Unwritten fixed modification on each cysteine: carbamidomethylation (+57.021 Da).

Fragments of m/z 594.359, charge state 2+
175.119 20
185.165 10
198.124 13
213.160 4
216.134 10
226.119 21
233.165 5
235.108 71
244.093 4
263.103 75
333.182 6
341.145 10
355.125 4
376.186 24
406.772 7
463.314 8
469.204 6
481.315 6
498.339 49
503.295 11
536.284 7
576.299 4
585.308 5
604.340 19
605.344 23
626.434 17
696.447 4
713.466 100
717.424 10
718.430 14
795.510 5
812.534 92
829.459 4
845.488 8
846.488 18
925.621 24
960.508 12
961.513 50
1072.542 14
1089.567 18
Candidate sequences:
  DFIVSKPILR | very strong
PTMs: none
Formula: C56H94N14O14
Intensity explained: 66%
Cleavages seen: 6 of 9
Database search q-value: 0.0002
Stretches of unproven order: D1-F2, P7-L9
Assignments:
mz,ion
175.119,y1
185.165,IV-28 internal
198.124,SK-18 internal
213.160,IV internal
216.134,SK internal
235.108,a2
263.103,b2
376.186,b3
406.772,y7^2
463.314,y8^2
481.315,y4-17
498.339,y4
626.434,y5
713.466,y6
795.510,y7-17
812.534,y7
925.621,y8

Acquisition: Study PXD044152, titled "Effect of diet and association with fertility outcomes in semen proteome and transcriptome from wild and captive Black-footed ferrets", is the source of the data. The sample derives from Mustela nigripes. Digested with trypsin.